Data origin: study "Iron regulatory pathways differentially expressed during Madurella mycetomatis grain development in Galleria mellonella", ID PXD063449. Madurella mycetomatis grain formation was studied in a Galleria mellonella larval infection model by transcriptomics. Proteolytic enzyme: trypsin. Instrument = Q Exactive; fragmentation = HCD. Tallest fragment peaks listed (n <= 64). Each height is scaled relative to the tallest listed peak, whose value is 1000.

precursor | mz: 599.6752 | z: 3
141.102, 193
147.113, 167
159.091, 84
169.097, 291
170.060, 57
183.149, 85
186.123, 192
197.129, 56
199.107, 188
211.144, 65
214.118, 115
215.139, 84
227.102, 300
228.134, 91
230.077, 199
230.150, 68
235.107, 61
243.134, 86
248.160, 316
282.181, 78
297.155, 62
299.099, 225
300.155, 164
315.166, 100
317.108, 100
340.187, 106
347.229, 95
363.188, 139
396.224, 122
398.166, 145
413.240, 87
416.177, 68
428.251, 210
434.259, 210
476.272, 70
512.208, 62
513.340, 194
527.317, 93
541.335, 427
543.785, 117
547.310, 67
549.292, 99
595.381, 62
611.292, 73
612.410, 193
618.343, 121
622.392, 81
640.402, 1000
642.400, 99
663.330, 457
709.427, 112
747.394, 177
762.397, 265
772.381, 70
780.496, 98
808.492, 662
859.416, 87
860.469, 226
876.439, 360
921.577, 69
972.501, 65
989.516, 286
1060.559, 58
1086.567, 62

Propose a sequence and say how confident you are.
KGELLVPAINVNDSVTK [firm]

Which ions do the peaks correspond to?
147.11 [y1], 169.10 [b2-NH3], 186.12 [b2], 197.13 [int VP], 214.12 [int NV], 215.14 [int EL-CO], 228.13 [int IN], 230.08 [int ND], 230.15 [y2-H2O], 243.13 [int EL], 248.16 [y2], 282.18 [int PAI], 297.16 [b3-H2O], 299.10 [int NDS-H2O], 300.16 [int GEL], 315.17 [b3], 317.11 [int NDS], 347.23 [y3], 396.22 [int PAIN], 413.24 [int GELL], 416.18 [int VNDS], 428.25 [b4], 434.26 [y4], 513.34 [a5], 541.34 [b5], 549.29 [y5], 612.41 [a6], 622.39 [b6-H2O], 640.40 [b6], 663.33 [y6], 762.40 [y7], 780.50 [a8], 808.49 [b8], 859.42 [y8-NH3], 876.44 [y8], 921.58 [b9], 972.50 [y9-NH3], 989.52 [y9], 1060.56 [y10]

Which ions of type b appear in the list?
b2, b3, b4, b5, b6, b8 and b9.

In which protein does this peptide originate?
Adenosylhomocysteinase (MMYC01_200897, A0A175WGQ4), residues 173 to 189.